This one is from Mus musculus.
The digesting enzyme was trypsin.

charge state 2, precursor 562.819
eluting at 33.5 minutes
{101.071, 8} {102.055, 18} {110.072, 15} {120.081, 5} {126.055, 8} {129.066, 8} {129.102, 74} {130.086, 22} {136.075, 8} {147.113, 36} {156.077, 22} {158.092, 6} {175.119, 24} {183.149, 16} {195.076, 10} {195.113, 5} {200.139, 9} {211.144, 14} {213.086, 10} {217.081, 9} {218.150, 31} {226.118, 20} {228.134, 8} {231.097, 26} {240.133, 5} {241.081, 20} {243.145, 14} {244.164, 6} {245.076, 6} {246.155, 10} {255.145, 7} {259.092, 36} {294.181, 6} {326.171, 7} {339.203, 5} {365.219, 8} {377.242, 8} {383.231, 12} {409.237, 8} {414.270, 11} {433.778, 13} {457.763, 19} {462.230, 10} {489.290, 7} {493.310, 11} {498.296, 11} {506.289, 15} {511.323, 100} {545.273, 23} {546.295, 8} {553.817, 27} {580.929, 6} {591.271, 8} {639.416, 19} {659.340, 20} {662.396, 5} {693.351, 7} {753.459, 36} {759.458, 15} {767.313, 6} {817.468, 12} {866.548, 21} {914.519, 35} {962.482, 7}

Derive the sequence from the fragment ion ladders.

Since the precursor at m/z 562.819 has charge 2+, its neutral mass is 1123.623 Da.

y series from the C-terminal end, starting value H2O + H+ (19.018):
y1 147.113: +128.095 = K
y2 218.150: +71.037 = A
y4 414.270: +196.120 = a gap (could be P + V, in either order)
y5 511.323: +97.053 = P
y6 639.416: +128.093 = K
y7 753.459: +114.043 = N
y8 866.548: +113.089 = L/I
Gap between the last y ion and the whole peptide (MH+): 258.08 = perhaps E + E

Sequence with mass gaps: {258.08}LNKP{196.120}AK. Each L may be isoleucine.

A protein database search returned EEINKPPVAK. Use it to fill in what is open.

- EE: calculated 258.085, observed 258.08
- PV: calculated 196.121, observed 196.120
Peptide mass: 1123.624 Da (calculated).

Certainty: 99%
What each peak is:
m/z 102.06: a1
m/z 129.10: y1-H2O
m/z 130.09: y1-NH3
m/z 147.11: y1
m/z 195.11: int(PP)
m/z 200.14: y2-H2O
m/z 218.15: y2
m/z 228.13: int(IN)
m/z 231.10: a2
m/z 241.08: b2-H2O
m/z 243.15: int(NK)
m/z 259.09: b2
m/z 294.18: int(PPV)
m/z 365.22: int(PPVA)
m/z 414.27: y4
m/z 433.78: y8^2
m/z 489.29: y9-H2O^2
m/z 498.30: y9^2
m/z 511.32: y5
m/z 553.82: parent-H2O^2
m/z 639.42: y6
m/z 693.35: b6-H2O
m/z 753.46: y7
m/z 866.55: y8